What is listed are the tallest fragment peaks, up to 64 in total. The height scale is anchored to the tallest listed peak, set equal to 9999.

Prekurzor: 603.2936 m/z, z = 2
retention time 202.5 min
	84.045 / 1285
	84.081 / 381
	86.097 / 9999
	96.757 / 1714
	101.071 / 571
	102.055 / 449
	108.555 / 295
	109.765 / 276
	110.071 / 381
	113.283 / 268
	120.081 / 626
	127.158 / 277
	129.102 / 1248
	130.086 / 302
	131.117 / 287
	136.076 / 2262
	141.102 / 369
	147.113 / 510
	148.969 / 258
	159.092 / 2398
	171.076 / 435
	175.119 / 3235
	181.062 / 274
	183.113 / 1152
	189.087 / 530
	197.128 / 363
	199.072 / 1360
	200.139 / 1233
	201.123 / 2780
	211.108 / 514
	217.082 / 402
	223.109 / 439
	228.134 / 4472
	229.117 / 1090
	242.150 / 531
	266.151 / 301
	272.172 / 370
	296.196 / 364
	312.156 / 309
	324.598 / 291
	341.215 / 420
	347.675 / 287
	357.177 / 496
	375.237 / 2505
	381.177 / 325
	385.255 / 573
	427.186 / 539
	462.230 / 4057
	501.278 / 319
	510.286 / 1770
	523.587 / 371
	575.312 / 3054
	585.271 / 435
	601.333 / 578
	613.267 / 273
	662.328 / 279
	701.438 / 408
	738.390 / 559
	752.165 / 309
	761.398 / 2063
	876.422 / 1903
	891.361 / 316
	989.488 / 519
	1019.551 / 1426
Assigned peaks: 84.045 [imm(E-H2O)]; 86.097 [imm(L/I)]; 102.055 [a1]; 159.092 [imm(W)]; 175.119 [y1]; 183.113 [internal SL-H2O]; 189.087 [a2]; 199.072 [b2-H2O]; 201.123 [internal SL]; 217.082 [b2]; 229.117 [internal LD]; 312.156 [b3-H2O]; 427.186 [b4-H2O]; 462.230 [y4]; 575.312 [y5]; 613.267 [b5-H2O]; 761.398 [y6]; 876.422 [y7]
Candidates:
#1 ESLDWLSAER - 99%
Molecular formula: C52H80N14O19
Calculated monoisotopic mass: 1204.5724 Da
Intensity explained: 54%
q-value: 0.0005
Neutral mass: 1204.573 Da
Order taken from the database: E1-S2, S7-E9
Probable co-eluting peptide: LNIQASYPAIHTDIPR (3+), giving 228.134 [b2]; 272.172 [y2]; 341.215 [b3]; 385.255 [y3]; 601.333 [y5]; 738.390 [y6]

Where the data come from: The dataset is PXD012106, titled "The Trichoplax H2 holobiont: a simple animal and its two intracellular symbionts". The biological source of the sample is Trichoplax sp. H2. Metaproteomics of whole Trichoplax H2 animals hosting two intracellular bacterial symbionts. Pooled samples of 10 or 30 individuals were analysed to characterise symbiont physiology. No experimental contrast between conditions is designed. Experimental condition: material: whole animals. Digestion protease: trypsin. Instrument: Q Exactive (fragmentation by HCD).